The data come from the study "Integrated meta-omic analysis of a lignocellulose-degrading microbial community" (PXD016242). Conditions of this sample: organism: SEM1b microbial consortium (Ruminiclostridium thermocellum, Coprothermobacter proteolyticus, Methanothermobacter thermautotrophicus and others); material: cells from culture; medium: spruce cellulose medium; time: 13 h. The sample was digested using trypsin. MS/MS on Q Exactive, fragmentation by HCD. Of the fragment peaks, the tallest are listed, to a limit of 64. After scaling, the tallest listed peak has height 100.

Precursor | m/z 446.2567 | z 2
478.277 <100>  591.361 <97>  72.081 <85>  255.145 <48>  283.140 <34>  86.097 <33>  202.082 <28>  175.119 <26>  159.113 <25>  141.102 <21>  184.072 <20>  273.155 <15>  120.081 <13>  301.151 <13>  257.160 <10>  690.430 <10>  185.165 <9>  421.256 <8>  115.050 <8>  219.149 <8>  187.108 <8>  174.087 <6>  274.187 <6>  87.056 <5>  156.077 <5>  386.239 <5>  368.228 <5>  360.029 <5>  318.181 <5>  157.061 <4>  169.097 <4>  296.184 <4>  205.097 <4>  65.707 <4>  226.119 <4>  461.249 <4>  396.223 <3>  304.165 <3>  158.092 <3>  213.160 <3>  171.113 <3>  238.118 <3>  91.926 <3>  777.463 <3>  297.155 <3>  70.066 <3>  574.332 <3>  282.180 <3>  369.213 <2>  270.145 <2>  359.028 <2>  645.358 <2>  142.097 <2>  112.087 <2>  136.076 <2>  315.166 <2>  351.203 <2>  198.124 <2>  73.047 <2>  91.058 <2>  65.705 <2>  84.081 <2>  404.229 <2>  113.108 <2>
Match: GGSVIGFVR (prob. 0.99)
Mods: none; Formula: C40H66N12O11; Matched intensity: 80%; Bond coverage: 7 of 8; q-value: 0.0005; From protein: Indolepyruvate oxidoreductase subunit IorB (IOR)(Indolepyruvate ferredoxin oxidoreductase subunit beta) (COPRO5265_1172, B5Y9N3); Residues: 48-56; Taxon: Coprothermobacter proteolyticus; Neutral mass: 890.499 Da; Residues the ladder does not order: none
Explained peaks:
175.119 → y1
274.187 → y2
421.256 → y3
478.277 → y4
591.361 → y5
296.184 → y5^2
690.430 → y6
777.463 → y7
115.050 → b2
202.082 → b3
301.151 → b4
158.092 → y1-NH3
257.160 → y2-NH3
404.229 → y3-NH3
461.249 → y4-NH3
574.332 → y5-NH3
184.072 → b3-H2O
283.140 → b4-H2O
396.223 → b5-H2O
87.056 → a2
174.087 → a3
273.155 → a4
159.113 → internal SV-CO
169.097 → internal SV-H2O
171.113 → internal IG
185.165 → internal VI-CO
187.108 → internal SV
205.097 → internal GF
213.160 → internal VI
304.165 → internal GFV
318.181 → internal IGF
72.081 → immonium V
86.097 → immonium L/I
112.087 → immonium R-NH3
120.081 → immonium F